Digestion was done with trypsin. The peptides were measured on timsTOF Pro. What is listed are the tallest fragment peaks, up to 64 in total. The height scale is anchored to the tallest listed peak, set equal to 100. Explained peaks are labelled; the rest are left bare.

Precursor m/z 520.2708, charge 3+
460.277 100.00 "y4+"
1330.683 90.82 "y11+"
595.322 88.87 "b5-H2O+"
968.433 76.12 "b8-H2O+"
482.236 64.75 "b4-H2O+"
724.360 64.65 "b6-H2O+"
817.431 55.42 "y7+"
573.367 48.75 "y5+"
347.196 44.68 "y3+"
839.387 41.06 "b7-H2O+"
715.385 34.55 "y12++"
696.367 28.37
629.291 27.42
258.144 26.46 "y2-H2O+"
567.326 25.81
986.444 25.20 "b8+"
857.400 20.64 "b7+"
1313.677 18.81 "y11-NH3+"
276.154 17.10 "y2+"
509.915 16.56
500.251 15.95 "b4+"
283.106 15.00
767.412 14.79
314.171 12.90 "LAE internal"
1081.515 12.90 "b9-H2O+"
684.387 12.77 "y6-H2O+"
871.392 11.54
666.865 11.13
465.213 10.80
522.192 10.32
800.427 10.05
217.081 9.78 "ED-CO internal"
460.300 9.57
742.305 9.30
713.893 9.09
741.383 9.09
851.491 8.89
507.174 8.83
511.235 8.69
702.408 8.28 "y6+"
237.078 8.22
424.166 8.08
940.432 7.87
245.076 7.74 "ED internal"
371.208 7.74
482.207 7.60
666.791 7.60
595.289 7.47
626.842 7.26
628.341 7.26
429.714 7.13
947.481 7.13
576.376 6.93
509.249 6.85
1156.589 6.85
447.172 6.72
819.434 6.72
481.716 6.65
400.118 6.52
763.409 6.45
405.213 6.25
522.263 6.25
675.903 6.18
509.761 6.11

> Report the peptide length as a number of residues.
Length: 13 residues.

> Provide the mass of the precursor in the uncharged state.
The neutral mass is 1557.791 Da, from (m/z − 1.00728) × 3.

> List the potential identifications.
{"EVDRLEDELLAEK": "99%"}

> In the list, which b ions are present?
b4, b7 and b8.

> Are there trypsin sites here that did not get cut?
1, C-terminal to R4.

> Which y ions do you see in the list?
y2, y3, y4, y5, y6, y7, y11 and y12.